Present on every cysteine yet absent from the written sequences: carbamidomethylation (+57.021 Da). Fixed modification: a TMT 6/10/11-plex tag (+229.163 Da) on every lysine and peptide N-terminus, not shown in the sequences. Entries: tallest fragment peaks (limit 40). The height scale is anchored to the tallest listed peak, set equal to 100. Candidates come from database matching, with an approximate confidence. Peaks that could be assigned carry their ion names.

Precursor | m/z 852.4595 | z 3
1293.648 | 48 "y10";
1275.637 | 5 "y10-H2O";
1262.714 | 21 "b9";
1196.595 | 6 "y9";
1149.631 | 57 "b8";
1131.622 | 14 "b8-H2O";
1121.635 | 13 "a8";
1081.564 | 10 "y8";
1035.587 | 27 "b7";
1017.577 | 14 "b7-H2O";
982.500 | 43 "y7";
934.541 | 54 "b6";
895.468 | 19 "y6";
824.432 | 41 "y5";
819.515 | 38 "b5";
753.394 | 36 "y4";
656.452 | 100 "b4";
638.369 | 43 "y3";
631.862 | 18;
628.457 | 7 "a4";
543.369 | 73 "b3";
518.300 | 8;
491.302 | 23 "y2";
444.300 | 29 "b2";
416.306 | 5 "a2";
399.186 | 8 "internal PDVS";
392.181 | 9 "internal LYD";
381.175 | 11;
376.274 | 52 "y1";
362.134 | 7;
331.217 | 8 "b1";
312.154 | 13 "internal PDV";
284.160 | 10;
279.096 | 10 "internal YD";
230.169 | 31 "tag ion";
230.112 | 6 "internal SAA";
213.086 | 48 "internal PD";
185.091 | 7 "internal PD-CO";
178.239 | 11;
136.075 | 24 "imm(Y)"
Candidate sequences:
- TIVLYDTNLPDVSAADFDK, 0.99
Modified residues: only the fixed ones
Formula: C110[13C]8H185N23[15N]2O37
Theoretical neutral mass: 2554.3572 Da
Precursor mass error: -0.2 ppm
Backbone bonds with an ion: 18 of 18
Protein's organism: Felis catus
Order not fixed by the main ion series: none

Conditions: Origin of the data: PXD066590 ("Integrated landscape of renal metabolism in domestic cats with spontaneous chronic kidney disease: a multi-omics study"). The sample material stems from Felis catus. Sample conditions: material: kidney cortex. Enzyme used for proteolysis: trypsin. Spectrometer: Orbitrap Fusion Lumos.